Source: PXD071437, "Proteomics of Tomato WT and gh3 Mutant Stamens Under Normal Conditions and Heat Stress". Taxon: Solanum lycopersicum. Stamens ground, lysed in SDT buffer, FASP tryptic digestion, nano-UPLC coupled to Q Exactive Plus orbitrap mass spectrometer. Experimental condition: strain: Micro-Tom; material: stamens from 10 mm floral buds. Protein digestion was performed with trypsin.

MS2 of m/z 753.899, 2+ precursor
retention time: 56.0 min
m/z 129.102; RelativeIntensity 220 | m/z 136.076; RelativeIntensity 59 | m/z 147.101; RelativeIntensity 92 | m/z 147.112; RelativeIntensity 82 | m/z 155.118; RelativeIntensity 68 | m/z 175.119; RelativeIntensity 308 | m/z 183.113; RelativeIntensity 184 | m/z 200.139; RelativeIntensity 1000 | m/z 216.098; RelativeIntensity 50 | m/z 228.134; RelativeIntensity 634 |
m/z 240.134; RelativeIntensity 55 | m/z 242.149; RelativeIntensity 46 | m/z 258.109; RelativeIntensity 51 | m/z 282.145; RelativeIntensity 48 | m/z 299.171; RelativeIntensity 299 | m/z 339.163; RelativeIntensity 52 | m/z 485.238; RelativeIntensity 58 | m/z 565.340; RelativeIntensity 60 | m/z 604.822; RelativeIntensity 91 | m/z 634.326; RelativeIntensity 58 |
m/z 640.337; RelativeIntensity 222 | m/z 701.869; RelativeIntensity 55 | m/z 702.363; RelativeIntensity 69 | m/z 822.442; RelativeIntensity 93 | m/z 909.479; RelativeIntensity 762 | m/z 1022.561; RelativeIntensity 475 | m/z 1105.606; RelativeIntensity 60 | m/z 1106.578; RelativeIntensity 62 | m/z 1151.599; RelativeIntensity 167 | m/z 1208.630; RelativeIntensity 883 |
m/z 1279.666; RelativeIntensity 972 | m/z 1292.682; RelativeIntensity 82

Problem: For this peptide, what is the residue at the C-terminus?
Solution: That is arginine (R).

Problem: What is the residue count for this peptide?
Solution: It has 13 residues.

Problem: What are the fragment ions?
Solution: a2 = 200.139 | y11 = 1279.666 | y10 = 1208.630 | y7 = 909.479 | b2 = 228.134 | y8 = 1022.561 | y1 = 175.119 | b3 = 299.171 | y11^2 = 640.337 | y9 = 1151.599 | y6 = 822.442 | y10^2 = 604.822 | y4 = 565.340 | immonium Y = 136.076 | b5 = 485.238 | b4-NH3 = 339.163 | QE internal = 258.109 | SQ internal = 216.098 | b3-NH3 = 282.145 | LAG internal = 242.149

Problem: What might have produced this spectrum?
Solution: NLAGEISQEYVKR
Posterior probability: 99%

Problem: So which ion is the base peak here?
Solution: What appears at m/z 200.139 is a2, namely the first 2 residues (NL), charge 1+, minus CO.

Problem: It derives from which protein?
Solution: 26S proteasome non-ATPase regulatory subunit 2 homolog (A0A3Q7I8V2), residues 160 to 172.

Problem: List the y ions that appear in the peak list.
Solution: y1, y4, y6, y7, y8, y9, y10 and y11.